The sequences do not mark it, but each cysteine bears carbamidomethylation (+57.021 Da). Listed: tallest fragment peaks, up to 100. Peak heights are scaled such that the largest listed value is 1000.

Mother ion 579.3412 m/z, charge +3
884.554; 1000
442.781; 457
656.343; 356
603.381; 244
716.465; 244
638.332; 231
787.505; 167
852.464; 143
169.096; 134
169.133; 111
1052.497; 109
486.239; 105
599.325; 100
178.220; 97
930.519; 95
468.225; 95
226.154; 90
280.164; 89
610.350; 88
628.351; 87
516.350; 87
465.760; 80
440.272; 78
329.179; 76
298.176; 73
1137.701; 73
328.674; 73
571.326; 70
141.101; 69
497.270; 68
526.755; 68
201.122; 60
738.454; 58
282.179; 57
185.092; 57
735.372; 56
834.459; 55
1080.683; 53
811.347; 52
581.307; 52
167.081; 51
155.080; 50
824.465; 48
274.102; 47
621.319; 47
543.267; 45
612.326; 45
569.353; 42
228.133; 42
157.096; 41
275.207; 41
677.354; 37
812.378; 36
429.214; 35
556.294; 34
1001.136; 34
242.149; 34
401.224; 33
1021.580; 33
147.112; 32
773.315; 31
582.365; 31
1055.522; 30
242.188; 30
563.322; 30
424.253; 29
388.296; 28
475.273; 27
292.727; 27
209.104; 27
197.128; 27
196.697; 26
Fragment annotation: 141.101: internal-PA-CO, 147.112: y1, 155.080: internal-GP, 157.096: a2, 167.081: b2-H2O, 169.096: internal-PA, 169.133: internal-PV-CO, 185.092: b2, 197.128: internal-PV, 201.122: internal-SI, 228.133: internal-GIG, 242.149: internal-GAL, 242.188: internal-LK, 275.207: y2, 280.164: b3-H2O, 282.179: internal-PAI, 298.176: b3, 329.179: internal-AISG, 388.296: y3, 401.224: a4, 429.214: b4, 442.781: y9++, 468.225: b5-H2O, 486.239: b5, 497.270: internal-PAISGA, 516.350: y5, 569.353: y12++, 571.326: a6, 581.307: b6-H2O, 599.325: b6, 603.381: y6, 628.351: a7, 638.332: b7-H2O, 656.343: b7, 716.465: y7, 787.505: y8, 824.465: a9, 834.459: b9-H2O, 852.464: b9, 884.554: y9, 1080.683: y11, 1137.701: y12
Top candidate: PSIMGIGPVPAISGALKK
Match probability: 99%
Mods: none | Intensity explained: 76% | Bonds covered: 14 of 17 | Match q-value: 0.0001 | Protein match: 3-ketoacyl-CoA thiolase, mitochondrial (ACAA2, P42765) | Precursor neutral mass: 1735.002 Da

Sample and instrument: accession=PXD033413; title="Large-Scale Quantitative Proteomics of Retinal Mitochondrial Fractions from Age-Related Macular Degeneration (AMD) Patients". The sample analysed here came from Homo sapiens. The sample: material: retinal pigment epithelium, organelle-enriched fraction; clinical group: no AMD (Minnesota Grading System stage 1). Protease used: trypsin. Recorded on Orbitrap Fusion Lumos.